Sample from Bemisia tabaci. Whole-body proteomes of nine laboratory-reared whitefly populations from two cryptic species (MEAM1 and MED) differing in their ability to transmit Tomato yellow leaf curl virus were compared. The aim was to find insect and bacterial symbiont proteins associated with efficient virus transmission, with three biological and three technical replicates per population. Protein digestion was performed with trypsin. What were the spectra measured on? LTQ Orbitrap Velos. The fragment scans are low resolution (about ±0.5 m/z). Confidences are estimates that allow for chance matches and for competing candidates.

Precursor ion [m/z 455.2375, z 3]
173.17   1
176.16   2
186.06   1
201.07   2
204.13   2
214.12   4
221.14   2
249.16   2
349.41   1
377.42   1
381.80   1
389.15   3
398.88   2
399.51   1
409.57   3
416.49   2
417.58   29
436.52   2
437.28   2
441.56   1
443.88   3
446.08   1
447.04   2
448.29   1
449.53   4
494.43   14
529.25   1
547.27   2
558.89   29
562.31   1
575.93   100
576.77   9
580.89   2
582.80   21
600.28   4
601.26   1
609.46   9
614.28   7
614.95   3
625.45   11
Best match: GGVYAVSWKPDGK
Match probability: 0.99
Lower-ranked matches: none found
Modified residues: none | Chemical formula: C63H94N16O18 | Calculated monoisotopic mass: 1362.6932 Da | Precursor error: -1.9 ppm | Explained intensity: 60% | Cleavages seen: 6 of 12 | Organism: Bemisia tabaci | Residues the ladder does not order: A5-V6, S7-D11
Ions assigned:
204.13  y2
494.43  y9^2
575.93  y10^2
625.45  y11^2
417.58  y11^3
214.12  b3
547.27  b6
609.46  b12^2
600.28  b12-H2O^2